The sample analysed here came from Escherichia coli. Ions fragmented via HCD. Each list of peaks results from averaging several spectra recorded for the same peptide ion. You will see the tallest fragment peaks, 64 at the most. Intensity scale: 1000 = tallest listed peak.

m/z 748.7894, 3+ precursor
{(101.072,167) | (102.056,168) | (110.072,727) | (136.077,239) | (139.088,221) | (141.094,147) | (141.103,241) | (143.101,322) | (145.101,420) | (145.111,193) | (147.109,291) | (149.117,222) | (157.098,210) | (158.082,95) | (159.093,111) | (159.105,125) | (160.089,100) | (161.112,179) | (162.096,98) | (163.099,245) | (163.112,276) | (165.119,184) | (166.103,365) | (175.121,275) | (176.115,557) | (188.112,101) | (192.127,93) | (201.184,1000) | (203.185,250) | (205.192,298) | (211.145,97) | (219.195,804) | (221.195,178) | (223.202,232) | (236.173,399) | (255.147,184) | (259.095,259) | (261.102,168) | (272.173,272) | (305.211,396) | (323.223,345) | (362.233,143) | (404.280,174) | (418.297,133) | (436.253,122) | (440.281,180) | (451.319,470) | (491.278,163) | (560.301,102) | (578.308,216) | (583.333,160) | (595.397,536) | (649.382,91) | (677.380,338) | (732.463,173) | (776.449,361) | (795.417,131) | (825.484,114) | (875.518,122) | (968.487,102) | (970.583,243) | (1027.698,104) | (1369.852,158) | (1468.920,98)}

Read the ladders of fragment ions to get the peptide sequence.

From precursor m/z 748.7894 and charge 3+, the neutral mass comes to 2243.346 Da.

Series: y; read from: C-terminus; start: water plus a proton (19.018):
y1 175.121: +156.103 = R
y2 272.173: +97.052 = P
y ion 595.397: +323.224 = a gap (residues unknown)
y ion 1027.698: +432.301 = K(+304.21)
y ion 1369.852: +342.154 = a gap (residues unknown)
y ion 1468.920: +99.068 = V
MH+ - last y ion: 775.43 = a gap (residues unknown)

b series (read from the N-terminus; start 1.007, a proton):
b1 362.233: +361.226 = G with the terminal +304.21
b2 491.278: +129.045 = E
b3 578.308: +87.030 = S
b4 677.380: +99.072 = V
b5 776.449: +99.069 = V
b6 875.518: +99.069 = V

Together the steps give [iTRAQ8plex]-GESVVV[342.154]K[iTRAQ8plex][323.224]PR, with each open stretch written as its mass.

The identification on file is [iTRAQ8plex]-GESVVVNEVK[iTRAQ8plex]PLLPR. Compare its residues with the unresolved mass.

- NEV: calculated 342.154, observed 342.154
- PLL: calculated 323.221, observed 323.224
The whole peptide comes to 2243.346 Da, against 2243.346 measured.

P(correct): 0.99
Ions assigned: {"E immonium": 102.056, "y1": 175.121, "y2-17": 255.147, "y2": 272.173, "whole tag": 305.211, "b1": 362.233, "b2": 491.278, "b3-18": 560.301, "b3": 578.308, "y5": 595.397, "a4": 649.382, "b4": 677.380, "b5": 776.449, "b10^2+": 825.484, "b6": 875.518, "y6": 1027.698, "y9": 1369.852, "y10": 1468.920}